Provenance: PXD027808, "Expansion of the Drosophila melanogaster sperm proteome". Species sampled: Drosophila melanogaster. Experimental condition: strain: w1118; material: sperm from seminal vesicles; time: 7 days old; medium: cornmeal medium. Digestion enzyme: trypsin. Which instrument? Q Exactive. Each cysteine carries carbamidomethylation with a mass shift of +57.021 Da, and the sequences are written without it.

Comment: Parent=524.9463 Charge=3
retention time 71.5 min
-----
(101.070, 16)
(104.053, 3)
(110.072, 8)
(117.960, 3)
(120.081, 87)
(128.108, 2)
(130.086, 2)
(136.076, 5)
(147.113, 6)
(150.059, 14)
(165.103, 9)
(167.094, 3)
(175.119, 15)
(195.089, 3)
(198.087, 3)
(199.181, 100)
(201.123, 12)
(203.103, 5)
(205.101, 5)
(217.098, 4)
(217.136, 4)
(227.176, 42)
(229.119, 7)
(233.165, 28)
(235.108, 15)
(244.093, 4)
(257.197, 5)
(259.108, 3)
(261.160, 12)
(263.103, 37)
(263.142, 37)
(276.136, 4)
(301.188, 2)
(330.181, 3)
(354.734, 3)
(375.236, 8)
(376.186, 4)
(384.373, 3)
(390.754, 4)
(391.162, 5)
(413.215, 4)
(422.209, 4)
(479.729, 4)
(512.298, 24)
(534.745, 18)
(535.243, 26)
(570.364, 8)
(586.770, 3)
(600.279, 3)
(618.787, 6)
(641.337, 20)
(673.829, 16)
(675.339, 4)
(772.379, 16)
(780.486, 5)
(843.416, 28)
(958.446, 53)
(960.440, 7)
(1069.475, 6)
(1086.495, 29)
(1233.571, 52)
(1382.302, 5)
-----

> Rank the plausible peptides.
LILFQDAMEHTVR
How sure: 99%
Close rivals: none

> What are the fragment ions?
175.119 y1, 375.236 y3, 512.298 y4, 641.337 y5, 772.379 y6, 843.416 y7, 422.209 y7++, 958.446 y8, 479.729 y8++, 1086.495 y9, 1233.571 y10, 673.829 y11++, 227.176 b2, 1069.475 y9-NH3, 534.745 y9-H2O++, 535.243 y9-NH3++, 199.181 a2, 201.123 internal TV, 233.165 internal LF-CO, 244.093 internal QD, 261.160 internal LF, 276.136 internal FQ, 391.162 internal FQD, 101.070 imm. Q, 104.053 imm. M, 110.072 imm. H, 120.081 imm. F

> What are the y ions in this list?
y1, y3, y4, y5, y6, y7, y8, y9, y10 and y11.